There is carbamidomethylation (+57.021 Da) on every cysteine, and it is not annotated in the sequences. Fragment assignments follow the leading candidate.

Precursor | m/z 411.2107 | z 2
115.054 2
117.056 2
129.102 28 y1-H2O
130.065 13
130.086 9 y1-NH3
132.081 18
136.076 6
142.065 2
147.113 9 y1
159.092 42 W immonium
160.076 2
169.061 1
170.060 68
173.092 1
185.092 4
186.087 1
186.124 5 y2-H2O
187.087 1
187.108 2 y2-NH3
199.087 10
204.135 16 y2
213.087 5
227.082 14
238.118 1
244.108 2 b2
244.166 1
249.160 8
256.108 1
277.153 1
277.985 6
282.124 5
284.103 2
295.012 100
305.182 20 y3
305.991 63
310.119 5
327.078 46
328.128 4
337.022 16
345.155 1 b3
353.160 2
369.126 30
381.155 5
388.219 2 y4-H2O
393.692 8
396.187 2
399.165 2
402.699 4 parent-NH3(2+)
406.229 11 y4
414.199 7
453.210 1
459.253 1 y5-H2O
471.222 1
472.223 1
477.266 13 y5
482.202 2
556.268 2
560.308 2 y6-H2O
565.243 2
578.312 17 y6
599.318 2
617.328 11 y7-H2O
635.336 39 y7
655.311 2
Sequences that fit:
#1 WGTATTGK (very strong, 99%)
Modifications: none | Theoretical neutral mass: 820.4079 Da | Backbone bonds with an ion: 7 of 7 | Taxon: Homo sapiens | Residues the ladder does not order: none

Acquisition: The material is from Homo sapiens. The peptide ions were fragmented by HCD.